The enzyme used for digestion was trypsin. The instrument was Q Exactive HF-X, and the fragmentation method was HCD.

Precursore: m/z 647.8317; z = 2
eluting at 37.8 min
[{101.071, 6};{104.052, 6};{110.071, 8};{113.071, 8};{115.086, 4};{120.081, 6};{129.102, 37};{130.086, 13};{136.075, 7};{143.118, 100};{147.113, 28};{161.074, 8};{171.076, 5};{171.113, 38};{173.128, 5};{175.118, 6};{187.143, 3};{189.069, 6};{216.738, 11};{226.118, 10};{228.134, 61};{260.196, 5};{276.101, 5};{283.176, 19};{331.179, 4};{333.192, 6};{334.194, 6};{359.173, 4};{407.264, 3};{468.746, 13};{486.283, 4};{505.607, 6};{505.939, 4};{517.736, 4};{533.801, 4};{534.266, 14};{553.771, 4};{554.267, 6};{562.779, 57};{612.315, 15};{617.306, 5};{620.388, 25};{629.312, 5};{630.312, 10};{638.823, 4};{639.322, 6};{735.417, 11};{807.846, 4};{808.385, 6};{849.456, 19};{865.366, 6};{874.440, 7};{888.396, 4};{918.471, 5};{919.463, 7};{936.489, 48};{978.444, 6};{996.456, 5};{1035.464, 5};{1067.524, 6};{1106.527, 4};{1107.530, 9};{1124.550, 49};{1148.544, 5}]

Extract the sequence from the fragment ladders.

The precursor at m/z 647.8317, charge 2+, has a neutral mass of 1293.649 Da.

Here is the y series, read from the C-terminus and starting from water plus a proton (19.018):
y1 147.113: +128.095 = K
y2 260.196: +113.083 = L/I
y3 407.264: +147.068 = F
y5 620.388: +213.124 = a gap that could be G + R, or N + V
y6 735.417: +115.029 = D
y7 849.456: +114.039 = N
y8 936.489: +87.033 = S
y9 1067.524: +131.035 = M
y10 1124.550: +57.026 = G
What remains between the final y ion and the whole peptide (MH+)? 170.11 = a gap that could be A + V, or G + L/I

b series from the N-terminal end, starting value H+ (1.007):
b2 171.113: +170.106 = a gap that could be A + V, or G + L/I
b3 228.134: +57.021 = G
b4 359.173: +131.039 = M
b 888.396: +529.223 = a stretch of undetermined residues
b 1035.464: +147.068 = F
b 1148.544: +113.080 = L/I
MH+ minus water minus the last b ion: 128.10 = K

Putting the steps together: <gap 170.106>GMSND<gap 213.124>FLK. This is not a full sequence. Leu and Ile weigh the same, so both are written L.

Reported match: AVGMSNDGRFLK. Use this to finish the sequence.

170.106 = AV (calculated 170.106)
213.124 = GR (calculated 213.123)
Peptide mass: 1293.650 Da (calculated).

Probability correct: 0.99
Annotation:
143.118 a2
228.134 b3
562.779 y10^2
1124.550 y10
936.489 y8
171.113 b2
129.102 y1-H2O
147.113 y1
620.388 y5
849.456 y7
612.315 y11^2
534.266 y9^2
130.086 y1-NH3
468.746 y8^2
735.417 y6
1107.530 y10-NH3
161.074 internal GM-CO
919.463 y8-NH3
120.081 Imm-F
639.322 precursor-NH3^2
189.069 internal GM
1067.524 y9
554.267 y10-NH3^2
104.052 Imm-M
918.471 y8-H2O
1148.544 b11
276.101 internal GMS
260.196 y2
1035.464 b10
638.823 precursor-H2O^2
1106.527 y10-H2O
553.771 y10-H2O^2
331.179 a4
888.396 b9
359.173 b4
407.264 y3